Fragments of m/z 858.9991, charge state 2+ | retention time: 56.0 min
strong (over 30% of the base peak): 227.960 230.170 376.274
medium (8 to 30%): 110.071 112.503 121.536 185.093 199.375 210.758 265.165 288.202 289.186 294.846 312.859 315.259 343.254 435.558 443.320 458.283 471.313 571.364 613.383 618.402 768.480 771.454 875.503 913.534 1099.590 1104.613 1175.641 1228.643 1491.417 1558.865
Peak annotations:
y1 376.27
y3 618.40
y6 875.50
y9 1104.61
y10 1175.64
b1 343.25
b2 471.31
b4 613.38
b6 771.45
b8 913.53
b10 1099.59
b11 1228.64
a1 315.26
a2 443.32
tag ion 230.17
Sequence: (tmt)-LQAATGAAGEEIK(tmt)
Posterior probability: 99%
Modifications: a TMT 6/10/11-plex tag on the N-terminus and a TMT 6/10/11-plex tag on K13; Error: +0.8 ppm; Share of listed intensity explained: 55%; Bond coverage: 10 of 12; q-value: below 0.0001; Source protein: E3 ubiquitin-protein ligase Bre1 (Bre1, Q9VRP9); Residues: 543-555; Taxon: Drosophila melanogaster

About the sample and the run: The specimen is from Drosophila melanogaster. Conditions of this sample: material: embryos; time: 18-24 h after egg laying; extract: anti-HA immunoprecipitation; mixed conditions: BRWD3-HA IP and Oregon-R control IP, 3 replicates each. The proteins underwent trypsin digestion. Fragmentation was carried out by HCD, with Orbitrap Fusion as the instrument.